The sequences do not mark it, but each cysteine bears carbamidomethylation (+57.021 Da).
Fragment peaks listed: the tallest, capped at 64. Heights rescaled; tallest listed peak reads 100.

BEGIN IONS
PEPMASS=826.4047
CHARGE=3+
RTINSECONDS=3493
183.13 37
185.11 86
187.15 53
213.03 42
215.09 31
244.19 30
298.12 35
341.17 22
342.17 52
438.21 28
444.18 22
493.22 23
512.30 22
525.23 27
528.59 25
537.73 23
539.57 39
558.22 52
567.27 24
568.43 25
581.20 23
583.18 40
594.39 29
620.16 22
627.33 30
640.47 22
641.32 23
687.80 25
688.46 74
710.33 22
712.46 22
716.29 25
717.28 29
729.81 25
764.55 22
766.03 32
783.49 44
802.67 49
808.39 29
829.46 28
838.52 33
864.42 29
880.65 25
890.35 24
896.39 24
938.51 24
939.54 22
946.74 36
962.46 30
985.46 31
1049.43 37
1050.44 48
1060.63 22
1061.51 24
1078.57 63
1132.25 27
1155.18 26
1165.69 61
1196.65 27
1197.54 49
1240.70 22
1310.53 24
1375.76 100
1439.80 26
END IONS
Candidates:
- APSEEDSLSSVPISPYK[Label:13C(6)15N(2)]DEPWK[Label:13C(6)15N(2)] (confidence 90%)
Mods: a heavy SILAC label on K17 and a heavy SILAC label on K22
Chemical formula: C98[13C]12H165N21[15N]4O39
Calculated mass: 2476.1980 Da
Explained intensity: 24%
Bond coverage: 9 of 21
Residues the ladder does not order: A1-P2, S3-S7, S9-V11, P12-I13, P15-D18, W21-K22
Peak assignments: 341.17 y2, 438.21 y3, 567.27 y4, 1078.57 y8, 1165.69 y9, 1375.76 y11, 688.46 y11(2+), 1155.18 y20(2+), 716.29 b7, 829.46 b8, 1061.51 y8-NH3, 985.46 b10-H2O

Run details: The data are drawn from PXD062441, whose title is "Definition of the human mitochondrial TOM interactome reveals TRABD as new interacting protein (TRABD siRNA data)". Sample species: Homo sapiens. Peptides were produced with trypsin as the protease. Instrument: Orbitrap Ascend; fragmentation: HCD. Expect fragment mass errors of up to 0.5 m/z.